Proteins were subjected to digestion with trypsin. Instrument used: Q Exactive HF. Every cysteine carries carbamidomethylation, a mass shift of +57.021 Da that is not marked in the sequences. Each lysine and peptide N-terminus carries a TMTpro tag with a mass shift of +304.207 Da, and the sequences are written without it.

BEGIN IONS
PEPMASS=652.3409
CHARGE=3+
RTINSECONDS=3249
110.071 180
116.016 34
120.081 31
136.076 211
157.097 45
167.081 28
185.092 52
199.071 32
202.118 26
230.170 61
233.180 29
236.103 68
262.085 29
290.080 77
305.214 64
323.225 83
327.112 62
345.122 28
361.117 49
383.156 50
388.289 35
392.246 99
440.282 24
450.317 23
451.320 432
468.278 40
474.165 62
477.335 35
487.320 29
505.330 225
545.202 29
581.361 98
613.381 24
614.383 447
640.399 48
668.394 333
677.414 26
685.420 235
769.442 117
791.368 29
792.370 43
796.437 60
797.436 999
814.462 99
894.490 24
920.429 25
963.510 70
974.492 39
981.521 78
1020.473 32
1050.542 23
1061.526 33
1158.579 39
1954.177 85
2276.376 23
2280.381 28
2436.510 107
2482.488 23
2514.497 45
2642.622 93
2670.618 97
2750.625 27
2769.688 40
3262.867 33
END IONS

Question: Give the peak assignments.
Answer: 451.320 y1 +K, 614.383 y2 +Y, 685.420 y3 +A, 814.462 y4 +E, 974.492 y5 +C, 1061.526 y6 +S, 1158.579 y7 +P, 392.246 b1 +S, 505.330 b2 +I, 668.394 b3 +Y, 797.436 b4 +E, 894.490 b5 +P, 981.521 b6 +S, 487.320 b2-H2O, 963.510 b6-H2O, 477.335 a2, 640.399 a3, 769.442 a4, 157.097 int. PS-CO, 167.081 int. PS-H2O, 185.092 int. PS, 262.085 int. CE-CO, 290.080 int. CE, 327.112 int. PSC-H2O, 345.122 int. PSC, 361.117 int. CEA, 474.165 int. EPSC, 545.202 int. PSCEA, 136.076 Imm-Y, 305.214 tag ion

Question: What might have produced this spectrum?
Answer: SIYEPSCEAYK
Estimated probability: 0.99

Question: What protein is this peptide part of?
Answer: Contactin associated protein 2 (Cntnap2, A0A8I6GH02), residues 593 to 603.

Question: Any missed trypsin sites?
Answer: Count: 0.

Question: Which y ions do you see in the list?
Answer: y1, y2, y3, y4, y5, y6 and y7.

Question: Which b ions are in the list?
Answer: b1, b2, b3, b4, b5 and b6.